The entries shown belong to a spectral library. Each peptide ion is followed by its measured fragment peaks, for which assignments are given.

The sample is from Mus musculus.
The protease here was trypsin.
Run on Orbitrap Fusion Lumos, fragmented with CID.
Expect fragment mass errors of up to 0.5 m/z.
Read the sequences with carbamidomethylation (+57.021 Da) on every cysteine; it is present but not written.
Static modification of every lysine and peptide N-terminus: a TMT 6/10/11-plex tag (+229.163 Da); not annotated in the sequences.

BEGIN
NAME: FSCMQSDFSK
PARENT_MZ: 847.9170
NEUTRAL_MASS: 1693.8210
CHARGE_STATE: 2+
376.2 ... 14.9 (y1)
377.2 ... 11.7
463.3 ... 12.2 (y2)
610.4 ... 79.6 (y3)
624.3 ... 12.2 (b3)
755.3 ... 16.7 (b4)
766.6 ... 11.0
786.5 ... 12.5
804.4 ... 11.4
806.9 ... 14.4
807.6 ... 11.7
809.1 ... 13.0
811.6 ... 13.6
812.5 ... 32.6 (y5)
815.9 ... 23.9
820.2 ... 11.2
825.9 ... 16.0
826.7 ... 10.8
827.7 ... 11.2
830.1 ... 30.1
834.0 ... 15.6
839.1 ... 28.5 (precursor-H2O 2+)
883.3 ... 29.3 (b5)
909.8 ... 10.9
940.5 ... 18.7 (y6)
970.4 ... 17.5 (b6)
993.1 ... 18.2
1071.5 ... 14.3 (y7)
1085.4 ... 100.0 (b7)
1086.4 ... 15.4 (b7 M+1)
1231.5 ... 12.9 (y8)
1232.5 ... 18.6 (b8)
1318.6 ... 29.4 (y9)
1319.6 ... 19.5 (b9)
1465.7 ... 15.1
1536.7 ... 43.3
1537.7 ... 50.3
1538.7 ... 20.8
1539.7 ... 13.1
1540.7 ... 13.5
END
Confidence: 0.99